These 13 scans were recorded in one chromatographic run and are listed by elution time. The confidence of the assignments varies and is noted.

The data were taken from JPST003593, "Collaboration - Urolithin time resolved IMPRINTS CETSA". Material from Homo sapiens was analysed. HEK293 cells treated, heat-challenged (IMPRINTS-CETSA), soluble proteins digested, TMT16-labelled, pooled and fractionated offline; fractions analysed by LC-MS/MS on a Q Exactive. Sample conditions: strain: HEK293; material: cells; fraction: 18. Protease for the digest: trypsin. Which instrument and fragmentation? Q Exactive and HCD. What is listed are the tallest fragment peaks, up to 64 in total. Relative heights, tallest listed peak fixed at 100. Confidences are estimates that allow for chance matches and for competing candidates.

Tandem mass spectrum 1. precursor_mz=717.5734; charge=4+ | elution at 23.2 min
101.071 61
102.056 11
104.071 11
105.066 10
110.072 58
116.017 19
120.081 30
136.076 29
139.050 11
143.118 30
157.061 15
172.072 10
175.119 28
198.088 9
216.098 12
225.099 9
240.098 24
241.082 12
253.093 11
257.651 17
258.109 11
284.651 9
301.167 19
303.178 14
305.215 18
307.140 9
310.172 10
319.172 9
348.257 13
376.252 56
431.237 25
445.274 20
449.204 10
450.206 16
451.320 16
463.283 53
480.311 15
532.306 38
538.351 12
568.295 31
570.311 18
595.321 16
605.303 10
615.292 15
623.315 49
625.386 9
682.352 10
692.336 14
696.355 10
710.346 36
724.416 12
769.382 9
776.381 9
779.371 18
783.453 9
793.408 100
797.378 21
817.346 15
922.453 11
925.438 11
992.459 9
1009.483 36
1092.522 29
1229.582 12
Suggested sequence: (tmtpro)-ASC(cam)SSQQEFQDHM(ox)SEPQHQQR at M+2 - near certain, 98%
Bond coverage: 14 of 20 | From protein: Cip1-interacting zinc finger protein (CIZ1, Q9ULV3) | Position in protein: 600-620 | Taxon: Homo sapiens | Residues whose order the peaks leave open: Q7-M13
Peak annotations: Q immonium 101.071, E immonium 102.056, H immonium 110.072, F immonium 120.081, y1 175.119, SQ-H2O internal 198.088, SQ internal 216.098, DH-CO internal 225.099, QE-H2O internal 240.098, DH internal 253.093, QE internal 258.109, y4^2+ 284.651, y2 303.178, whole tag 305.215, a1 348.257, b1 376.252, y3 431.237, b2-H2O 445.274, b2 463.283, y4 568.295, a3 595.321, b3-H2O 605.303, b3 623.315, a4 682.352, b4-H2O 692.336, y5 696.355, b4 710.346, a5 769.382, y6-NH3 776.381, b5-H2O 779.371, y6 793.408, b5 797.378, y7 922.453, b6 925.438, y8-NH3 992.459, y8 1009.483, y9-CH4SO 1092.522, y10-CH4SO 1229.582

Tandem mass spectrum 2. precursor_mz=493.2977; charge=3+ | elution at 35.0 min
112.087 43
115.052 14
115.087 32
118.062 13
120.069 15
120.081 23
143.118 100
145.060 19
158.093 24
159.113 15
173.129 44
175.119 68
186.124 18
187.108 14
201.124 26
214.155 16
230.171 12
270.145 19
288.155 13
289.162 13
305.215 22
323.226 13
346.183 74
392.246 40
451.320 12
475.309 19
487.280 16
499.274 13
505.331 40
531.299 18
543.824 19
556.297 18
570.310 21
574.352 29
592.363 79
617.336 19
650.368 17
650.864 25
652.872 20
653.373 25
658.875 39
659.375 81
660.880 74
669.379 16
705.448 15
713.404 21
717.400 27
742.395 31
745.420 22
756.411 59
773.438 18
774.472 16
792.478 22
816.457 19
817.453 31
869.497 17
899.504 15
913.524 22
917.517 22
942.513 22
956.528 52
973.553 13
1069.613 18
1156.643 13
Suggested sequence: (tmtpro)-SISISVAR(me)GGGR - very likely, 90%
Bond coverage: 8 of 11 | From protein: Keratin, type II cytoskeletal 1 (KRT1, P04264) | Position in protein: 75-86 | Taxon: Homo sapiens | Residues whose order the peaks leave open: V6-R8
Peak annotations: R-NH3 immonium 112.087, y1-NH3 158.093, y1 175.119, SIS-H2O internal 270.145, SIS internal 288.155, y3 289.162, whole tag 305.215, y4 346.183, b1 392.246, y10^2+ 487.280, y5-NH3 499.274, b2 505.331, y11^2+ 543.824, y6-NH3 570.310, b3-H2O 574.352, b3 592.363, y7-NH3 669.379, b4 705.448, y8-NH3 756.411, y8 773.438, b5-H2O 774.472, b5 792.478, y9-NH3 869.497, y10-NH3 956.528, y10 973.553, y11-NH3 1069.613

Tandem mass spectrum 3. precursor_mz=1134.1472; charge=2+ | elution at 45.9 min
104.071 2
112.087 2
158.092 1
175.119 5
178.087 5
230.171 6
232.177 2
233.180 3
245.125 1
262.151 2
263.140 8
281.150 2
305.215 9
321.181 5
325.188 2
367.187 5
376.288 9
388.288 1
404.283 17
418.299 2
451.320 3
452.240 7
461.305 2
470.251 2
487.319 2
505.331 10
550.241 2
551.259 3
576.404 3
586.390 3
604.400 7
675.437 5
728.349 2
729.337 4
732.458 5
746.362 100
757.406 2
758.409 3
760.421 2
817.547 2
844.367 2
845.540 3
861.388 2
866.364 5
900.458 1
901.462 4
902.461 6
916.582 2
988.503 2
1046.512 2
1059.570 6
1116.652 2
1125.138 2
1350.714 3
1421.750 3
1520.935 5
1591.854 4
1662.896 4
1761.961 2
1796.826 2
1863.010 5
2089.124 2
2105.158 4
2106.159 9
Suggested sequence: (tmtpro)-VTVAGLAGK(tmtpro)DPVQC(cam)SR at M+1 - near certain, 99%
Bond coverage: 12 of 15 | From protein: Parkinson disease protein 7 (PARK7, Q99497) | Position in protein: 33-48 | Taxon: Homo sapiens | Residues whose order the peaks leave open: G8-K9, P11-V12, Q13-C14
Peak annotations: R-NH3 immonium 112.087, y1-NH3 158.092, y1 175.119, y2-NH3 245.125, y2 262.151, whole tag 305.215, PVQ internal 325.188, a1 376.288, b1 404.283, b2-H2O 487.319, b2 505.331, y4 550.241, a3 576.404, b3-H2O 586.390, b3 604.400, b4 675.437, y6-H2O 728.349, y6-NH3 729.337, b5 732.458, y6 746.362, a6 817.547, y7-NH3 844.367, b6 845.540, y7 861.388, b7 916.582, parent-NH3^2+ 1125.138, y9 1350.714, y10 1421.750, b10 1520.935, y12 1591.854, y13 1662.896, y14 1761.961, y15 1863.010

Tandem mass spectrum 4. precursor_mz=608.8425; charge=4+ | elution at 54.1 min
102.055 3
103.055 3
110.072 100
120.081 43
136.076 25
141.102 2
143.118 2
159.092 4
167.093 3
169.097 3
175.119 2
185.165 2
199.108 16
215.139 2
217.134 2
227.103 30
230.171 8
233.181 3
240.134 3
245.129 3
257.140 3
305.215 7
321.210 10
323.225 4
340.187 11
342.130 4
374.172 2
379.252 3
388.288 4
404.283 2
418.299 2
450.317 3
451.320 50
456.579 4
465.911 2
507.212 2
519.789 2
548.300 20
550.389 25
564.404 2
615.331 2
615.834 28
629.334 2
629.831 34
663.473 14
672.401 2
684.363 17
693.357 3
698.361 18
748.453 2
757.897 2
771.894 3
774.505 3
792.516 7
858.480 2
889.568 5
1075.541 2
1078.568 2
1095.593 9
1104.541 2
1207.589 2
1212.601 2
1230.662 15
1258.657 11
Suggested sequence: (tmtpro)-VREWYGYHFPELVK(tmtpro) at M+1 - near certain, 99%
Bond coverage: 10 of 13 | From protein: Nucleolar protein 56 (NOP56, O00567) | Position in protein: 189-202 | Taxon: Homo sapiens | Residues whose order the peaks leave open: R2-Y5
Peak annotations: E immonium 102.055, H immonium 110.072, F immonium 120.081, Y immonium 136.076, W immonium 159.092, PE-CO internal 199.108, FP-CO internal 217.134, PE internal 227.103, FP internal 245.129, whole tag 305.215, PEL internal 340.187, FPE internal 374.172, b1 404.283, y1 451.320, b8^3+ 465.911, b5^2+ 519.789, b6^2+ 548.300, y2 550.389, b7^2+ 629.831, y3 663.473, b3-NH3 672.401, b8^2+ 698.361, b9^2+ 771.894, y4-H2O 774.505, y4 792.516, b4-NH3 858.480, y5 889.568, b6-NH3 1078.568, b6 1095.593, a7 1230.662, b7 1258.657

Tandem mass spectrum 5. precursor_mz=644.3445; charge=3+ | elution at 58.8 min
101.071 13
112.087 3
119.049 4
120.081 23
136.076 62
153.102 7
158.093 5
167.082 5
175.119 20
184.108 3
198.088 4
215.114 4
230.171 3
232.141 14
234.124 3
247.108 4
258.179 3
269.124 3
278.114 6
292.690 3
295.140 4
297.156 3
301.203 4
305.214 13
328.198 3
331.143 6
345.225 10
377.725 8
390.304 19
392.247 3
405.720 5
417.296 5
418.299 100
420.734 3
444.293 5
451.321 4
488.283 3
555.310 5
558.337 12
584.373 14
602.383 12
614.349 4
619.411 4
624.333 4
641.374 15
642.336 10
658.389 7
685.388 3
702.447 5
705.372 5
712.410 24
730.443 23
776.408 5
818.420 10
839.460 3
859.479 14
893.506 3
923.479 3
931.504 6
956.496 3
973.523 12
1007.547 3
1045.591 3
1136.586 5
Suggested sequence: (tmtpro)-LPSQYNFAM(ox)NVLGR at M+1 - near certain, 99%
Bond coverage: 12 of 13 | From protein: Nuclear pore membrane glycoprotein 210 (NUP210, Q8TEM1) | Position in protein: 1233-1246 | Taxon: Homo sapiens | Residues whose order the peaks leave open: P2-S3
Peak annotations: Q immonium 101.071, R-NH3 immonium 112.087, F immonium 120.081, Y immonium 136.076, y1-NH3 158.093, y1 175.119, y2-NH3 215.114, y2 232.141, YN internal 278.114, whole tag 305.214, y3-NH3 328.198, y3 345.225, a1 390.304, b1 418.299, y4 444.293, y5 558.337, b3-H2O 584.373, b3 602.383, y6-CH4SO 641.374, a4 702.447, y6 705.372, y7-CH4SO 712.410, b4 730.443, y7 776.408, y8-CH4SO 859.479, b5 893.506, y8 923.479, y9-CH4SO 973.523, b6 1007.547, y10-CH4SO 1136.586

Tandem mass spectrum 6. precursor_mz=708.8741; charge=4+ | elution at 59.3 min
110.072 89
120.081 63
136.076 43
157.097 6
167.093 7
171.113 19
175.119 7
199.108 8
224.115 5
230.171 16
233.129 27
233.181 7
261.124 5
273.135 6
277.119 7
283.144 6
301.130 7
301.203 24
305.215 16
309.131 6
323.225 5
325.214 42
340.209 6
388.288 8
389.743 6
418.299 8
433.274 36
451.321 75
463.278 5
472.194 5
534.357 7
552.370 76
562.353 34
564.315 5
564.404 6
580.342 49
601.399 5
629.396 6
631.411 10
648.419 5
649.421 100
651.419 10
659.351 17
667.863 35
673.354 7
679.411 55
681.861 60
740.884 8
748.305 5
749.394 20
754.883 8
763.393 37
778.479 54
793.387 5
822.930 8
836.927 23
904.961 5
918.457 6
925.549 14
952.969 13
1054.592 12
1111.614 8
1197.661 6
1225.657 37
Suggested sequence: (tmtpro)-QFVVFEGNHYFYSPYPTK(tmtpro) at M+1 - near certain, 99%
Bond coverage: 15 of 17 | From protein: Dolichyl-diphosphooligosaccharide--protein glycosyltransferase subunit 1 (RPN1, P04843) | Position in protein: 152-169 | Taxon: Homo sapiens | Residues whose order the peaks leave open: S13-Y15
Peak annotations: H immonium 110.072, F immonium 120.081, Y immonium 136.076, PT-CO internal 171.113, PT internal 199.108, PY-CO internal 233.129, PY internal 261.124, HY-CO internal 273.135, FE internal 277.119, HY internal 301.130, whole tag 305.215, GNH internal 309.131, y3^2+ 325.214, b1 433.274, y1 451.321, GNHY internal 472.194, y2-H2O 534.357, y2 552.370, b2 580.342, y3-H2O 631.411, y3 649.421, a3 651.419, b9-NH3^2+ 673.354, b3 679.411, b9^2+ 681.861, b10-NH3^2+ 754.883, b10^2+ 763.393, b4 778.479, b11^2+ 836.927, b12^2+ 918.457, b5 925.549, b13-H2O^2+ 952.969, b6 1054.592, b7 1111.614, a8 1197.661, b8 1225.657

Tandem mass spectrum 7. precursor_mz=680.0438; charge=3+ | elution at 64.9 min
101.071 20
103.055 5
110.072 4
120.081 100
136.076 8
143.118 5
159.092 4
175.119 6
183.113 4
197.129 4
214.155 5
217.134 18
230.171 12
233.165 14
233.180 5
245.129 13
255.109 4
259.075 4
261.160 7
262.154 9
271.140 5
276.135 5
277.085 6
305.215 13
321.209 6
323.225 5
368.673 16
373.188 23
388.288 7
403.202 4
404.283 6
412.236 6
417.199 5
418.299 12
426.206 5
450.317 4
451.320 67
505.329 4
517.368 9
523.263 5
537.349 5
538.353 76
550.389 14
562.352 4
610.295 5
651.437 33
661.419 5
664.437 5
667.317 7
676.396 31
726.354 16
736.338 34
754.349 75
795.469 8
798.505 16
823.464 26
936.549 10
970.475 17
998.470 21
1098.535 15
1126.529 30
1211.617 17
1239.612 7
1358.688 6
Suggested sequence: (tmtpro)-ISGNFLM(ox)EFQ(deam)VK(tmtpro) - very likely, 85%
Bond coverage: 8 of 11 | From protein: Poly(A) RNA polymerase, mitochondrial (MTPAP, Q9NVV4) | Position in protein: 261-272 | Taxon: Homo sapiens | Residues whose order the peaks leave open: M7-Q10
Peak annotations: F immonium 120.081, whole tag 305.215, b1 418.299, y1 451.320, b2 505.329, y2 550.389, b3 562.352, y3-H2O 661.419, b4 676.396, a5 795.469, b5 823.464, b6 936.549

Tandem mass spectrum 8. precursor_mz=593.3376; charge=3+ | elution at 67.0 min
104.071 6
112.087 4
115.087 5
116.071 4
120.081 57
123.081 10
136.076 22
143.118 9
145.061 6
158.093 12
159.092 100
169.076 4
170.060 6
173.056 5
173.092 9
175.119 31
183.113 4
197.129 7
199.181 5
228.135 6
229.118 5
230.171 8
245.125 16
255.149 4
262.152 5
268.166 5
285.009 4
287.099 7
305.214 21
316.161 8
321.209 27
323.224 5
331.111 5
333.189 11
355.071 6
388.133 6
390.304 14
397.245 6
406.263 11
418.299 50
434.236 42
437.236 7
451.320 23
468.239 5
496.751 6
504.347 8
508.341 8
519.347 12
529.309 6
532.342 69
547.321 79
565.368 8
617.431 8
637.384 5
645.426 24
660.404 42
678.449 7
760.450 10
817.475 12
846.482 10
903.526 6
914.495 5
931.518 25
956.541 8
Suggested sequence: (tmtpro)-LNLN(deam)GNWLLTASR at M+1 - very likely, 90%
Bond coverage: 12 of 12 | From protein: pre-mRNA 3' end processing protein WDR33 (WDR33, Q9C0J8) | Position in protein: 296-308 | Taxon: Homo sapiens | Residues whose order the peaks leave open: none
Peak annotations: R-NH3 immonium 112.087, N(deam)G-CO internal 145.061, y1-NH3 158.093, W immonium 159.092, N(deam)G internal 173.056, TA internal 173.092, y1 175.119, NL internal 228.135, LN(deam) internal 229.118, y2-NH3 245.125, y2 262.152, N(deam)GN internal 287.099, whole tag 305.214, y3-NH3 316.161, y3 333.189, a1 390.304, b1 418.299, y4 434.236, a2 504.347, y5-H2O 529.309, b2 532.342, y5 547.321, a3 617.431, b3 645.426, y6 660.404, b4 760.450, b5 817.475, y7 846.482, a6 903.526, b6-NH3 914.495, b6 931.518

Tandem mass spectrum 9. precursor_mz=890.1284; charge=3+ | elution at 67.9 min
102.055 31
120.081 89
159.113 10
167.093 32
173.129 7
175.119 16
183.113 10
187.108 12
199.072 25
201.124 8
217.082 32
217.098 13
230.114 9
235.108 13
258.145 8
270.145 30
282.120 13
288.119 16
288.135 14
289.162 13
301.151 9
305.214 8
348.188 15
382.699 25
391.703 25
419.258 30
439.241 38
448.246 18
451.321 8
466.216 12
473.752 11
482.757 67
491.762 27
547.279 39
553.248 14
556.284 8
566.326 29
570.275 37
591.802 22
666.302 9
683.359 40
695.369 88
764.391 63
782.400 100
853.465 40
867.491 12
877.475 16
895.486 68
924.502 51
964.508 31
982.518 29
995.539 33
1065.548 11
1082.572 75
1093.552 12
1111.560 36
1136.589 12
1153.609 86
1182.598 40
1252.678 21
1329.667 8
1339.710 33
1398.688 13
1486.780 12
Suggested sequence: (tmtpro)-NFESLSEAFSVASAAAVLSH(cam)NR - likely, 75%
Peak annotations: E immonium 102.055, F immonium 120.081, SV-CO internal 159.113, SL-CO internal 173.129, y1 175.119, SL-H2O internal 183.113, SV internal 187.108, ES-H2O internal 199.072, SL internal 201.124, ES internal 217.082, FS-H2O internal 217.098, ASA internal 230.114, FS internal 235.108, SVA internal 258.145, SH(cam) internal 282.120, SEA internal 288.119, y2 289.162, ASAA internal 301.151, whole tag 305.214, b1 419.258, y3-NH3 466.216, y4-NH3 553.248, b2 566.326, y4 570.275, y5 683.359, b3 695.369, b4-H2O 764.391, b4 782.400, y7 853.465, a5 867.491, b5-H2O 877.475, b5 895.486, y8 924.502, b6-H2O 964.508, b6 982.518, y9 995.539, y10-NH3 1065.548, y10 1082.572, b7-H2O 1093.552, b7 1111.560, y11-NH3 1136.589, y11 1153.609, b8 1182.598, y12 1252.678, b9 1329.667, y13 1339.710, b10-H2O 1398.688, y14 1486.780

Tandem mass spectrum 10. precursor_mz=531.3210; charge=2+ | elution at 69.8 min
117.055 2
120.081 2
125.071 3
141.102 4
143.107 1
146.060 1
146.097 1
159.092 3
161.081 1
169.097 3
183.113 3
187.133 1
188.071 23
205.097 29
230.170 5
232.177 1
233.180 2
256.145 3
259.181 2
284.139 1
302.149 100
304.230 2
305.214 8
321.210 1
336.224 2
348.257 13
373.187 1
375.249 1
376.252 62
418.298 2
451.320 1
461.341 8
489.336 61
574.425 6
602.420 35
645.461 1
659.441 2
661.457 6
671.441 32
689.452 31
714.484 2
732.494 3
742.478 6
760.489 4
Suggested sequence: (tmtpro)-ALLSAPW - near certain, 99%
Bond coverage: 6 of 6 | From protein: Beta-hexosaminidase subunit alpha (HEXA, P06865) | Position in protein: 414-420 | Taxon: Homo sapiens | Cleavage: one end was not made by the enzyme | Residues whose order the peaks leave open: none
Peak annotations: AP-CO internal 141.102, W immonium 159.092, AP internal 169.097, y1 205.097, y2-H2O 284.139, y2 302.149, whole tag 305.214, a1 348.257, y3 373.187, b1 376.252, a2 461.341, b2 489.336, a3 574.425, b3 602.420, a4 661.457, b4-H2O 671.441, b4 689.452, a5 732.494, b5-H2O 742.478, b5 760.489

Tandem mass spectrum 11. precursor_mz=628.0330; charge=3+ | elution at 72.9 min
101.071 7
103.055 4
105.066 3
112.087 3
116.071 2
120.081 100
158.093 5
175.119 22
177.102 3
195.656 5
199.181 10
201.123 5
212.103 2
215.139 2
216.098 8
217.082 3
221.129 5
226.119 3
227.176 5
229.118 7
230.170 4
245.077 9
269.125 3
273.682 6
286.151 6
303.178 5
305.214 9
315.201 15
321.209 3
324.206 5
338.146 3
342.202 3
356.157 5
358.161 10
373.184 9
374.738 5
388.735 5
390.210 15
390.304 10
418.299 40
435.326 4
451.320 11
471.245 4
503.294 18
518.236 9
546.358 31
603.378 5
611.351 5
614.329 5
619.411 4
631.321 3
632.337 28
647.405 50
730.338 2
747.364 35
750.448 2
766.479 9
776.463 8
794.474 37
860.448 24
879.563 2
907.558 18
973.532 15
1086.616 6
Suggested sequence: (tmtpro)-IQTFLLLDEISQR at M+2 - near certain, 99%
Bond coverage: 12 of 12 | From protein: ATP-binding cassette sub-family C member 4 (ABCC4, O15439) | Position in protein: 386-398 | Taxon: Homo sapiens | Residues whose order the peaks leave open: none
Peak annotations: Q immonium 101.071, R-NH3 immonium 112.087, F immonium 120.081, y1-NH3 158.093, y1 175.119, LL-CO internal 199.181, IS internal 201.123, SQ internal 216.098, DE-CO internal 217.082, LL internal 227.176, LD internal 229.118, DE internal 245.077, y2-NH3 286.151, y2 303.178, whole tag 305.214, LLD internal 342.202, LDE internal 358.161, y3-NH3 373.184, y3 390.210, a1 390.304, b1 418.299, LLDE internal 471.245, y4 503.294, b2 546.358, y5-H2O 614.329, a3 619.411, y5 632.337, b3 647.405, y6-NH3 730.338, y6 747.364, a4 766.479, b4-H2O 776.463, b4 794.474, y7 860.448, a5 879.563, b5 907.558, y8 973.532, y9 1086.616

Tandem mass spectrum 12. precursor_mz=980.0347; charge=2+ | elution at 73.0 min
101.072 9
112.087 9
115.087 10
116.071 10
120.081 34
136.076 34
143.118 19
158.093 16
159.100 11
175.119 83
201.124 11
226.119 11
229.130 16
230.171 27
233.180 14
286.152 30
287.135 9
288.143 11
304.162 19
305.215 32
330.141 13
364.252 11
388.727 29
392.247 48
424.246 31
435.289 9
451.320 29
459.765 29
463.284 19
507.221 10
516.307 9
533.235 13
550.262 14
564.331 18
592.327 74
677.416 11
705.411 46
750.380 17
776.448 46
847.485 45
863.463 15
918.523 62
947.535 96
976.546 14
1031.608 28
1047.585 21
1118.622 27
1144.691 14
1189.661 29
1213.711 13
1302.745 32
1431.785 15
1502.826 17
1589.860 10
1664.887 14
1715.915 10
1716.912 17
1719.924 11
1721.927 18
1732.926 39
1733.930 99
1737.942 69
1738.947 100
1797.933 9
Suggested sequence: (tmtpro)-SAELAAALLSIYM(ox)ER at M+1 - near certain, 99%
Bond coverage: 11 of 14 | From protein: Extended synaptotagmin-1 (ESYT1, Q9BSJ8) | Position in protein: 792-806 | Taxon: Homo sapiens | Residues whose order the peaks leave open: S10-M13
Peak annotations: R-NH3 immonium 112.087, Y immonium 136.076, y1-NH3 158.093, y1 175.119, y2-H2O 286.152, y2-NH3 287.135, y2 304.162, whole tag 305.215, a1 364.252, b1 392.247, a2 435.289, b2 463.284, y4-CH4SO 550.262, a3 564.331, b3 592.327, a4 677.416, b4 705.411, y6-CH4SO 750.380, b5 776.448, b6 847.485, y7-CH4SO 863.463, b7 918.523, parent-CH4SO^2+ 947.535, y8-CH4SO 976.546, b8 1031.608, y9-CH4SO 1047.585, y10-CH4SO 1118.622, b9 1144.691, y11-CH4SO 1189.661, b10-H2O 1213.711, y12-CH4SO 1302.745, y13-CH4SO 1431.785, y14-CH4SO 1502.826

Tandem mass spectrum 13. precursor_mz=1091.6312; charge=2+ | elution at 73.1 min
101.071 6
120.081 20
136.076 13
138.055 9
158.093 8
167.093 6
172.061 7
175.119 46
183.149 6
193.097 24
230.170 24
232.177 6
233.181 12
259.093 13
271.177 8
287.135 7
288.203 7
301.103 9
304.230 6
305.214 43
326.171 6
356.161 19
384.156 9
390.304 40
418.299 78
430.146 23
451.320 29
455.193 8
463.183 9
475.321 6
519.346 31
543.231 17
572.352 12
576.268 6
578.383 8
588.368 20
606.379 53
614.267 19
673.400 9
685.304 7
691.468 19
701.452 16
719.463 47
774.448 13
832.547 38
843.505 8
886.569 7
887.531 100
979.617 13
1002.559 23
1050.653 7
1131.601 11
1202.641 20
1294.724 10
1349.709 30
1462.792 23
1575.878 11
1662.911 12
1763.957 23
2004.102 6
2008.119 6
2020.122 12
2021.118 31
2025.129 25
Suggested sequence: (tmtpro)-LTSIIFAEDITTGQVLR at M+1 - near certain, 99%
Bond coverage: 14 of 16 | From protein: Nuclear pore membrane glycoprotein 210 (NUP210, Q8TEM1) | Position in protein: 92-108 | Taxon: Homo sapiens | Residues whose order the peaks leave open: G13-V15
Peak annotations: Q immonium 101.071, F immonium 120.081, y1-NH3 158.093, y1 175.119, y2-NH3 271.177, TGQ internal 287.135, y2 288.203, whole tag 305.214, a1 390.304, b1 418.299, FAED internal 463.183, b2 519.346, y5 572.352, a3 578.383, b3-H2O 588.368, b3 606.379, y6 673.400, a4 691.468, b4-H2O 701.452, b4 719.463, y7 774.448, b5 832.547, y8 887.531, b6 979.617, y9 1002.559, b7 1050.653, y10 1131.601, y11 1202.641, b9 1294.724, y12 1349.709, y13 1462.792, y14 1575.878, y15 1662.911, y16 1763.957